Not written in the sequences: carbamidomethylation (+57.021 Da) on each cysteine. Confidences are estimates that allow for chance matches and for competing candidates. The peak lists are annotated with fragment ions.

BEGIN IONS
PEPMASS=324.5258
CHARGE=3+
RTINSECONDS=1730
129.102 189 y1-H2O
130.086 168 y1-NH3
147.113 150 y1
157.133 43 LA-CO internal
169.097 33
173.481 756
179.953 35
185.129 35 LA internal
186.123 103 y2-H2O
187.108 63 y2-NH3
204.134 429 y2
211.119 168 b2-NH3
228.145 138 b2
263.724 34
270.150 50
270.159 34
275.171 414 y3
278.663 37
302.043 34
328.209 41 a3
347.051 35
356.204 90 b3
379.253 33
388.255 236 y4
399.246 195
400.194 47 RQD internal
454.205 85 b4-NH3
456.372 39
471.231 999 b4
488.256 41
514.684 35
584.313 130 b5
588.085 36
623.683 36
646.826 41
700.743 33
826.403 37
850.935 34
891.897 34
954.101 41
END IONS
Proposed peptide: ARQDILAGK
Confidence in the match: very high
Alternatives: none
Molecular formula: C41H74N14O13 | Monoisotopic mass: 970.5560 Da | Precursor error: -0.4 ppm | Backbone bonds with an ion: 7 of 8 | Protein: Uncharacterized protein (CHLRE_16g682725v5, A8JBB4) | Order not shown by the fragments: A1-R2

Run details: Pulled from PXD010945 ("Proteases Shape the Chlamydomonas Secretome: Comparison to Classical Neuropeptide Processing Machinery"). The sample under study is from Chlamydomonas reinhardtii. Sample details: material: soluble secretome of mating gametes; extract: SDS-PAGE gel slice, tryptic digest. Protein digestion was performed with trypsin. The instrument was Orbitrap Fusion, and the fragmentation method was HCD.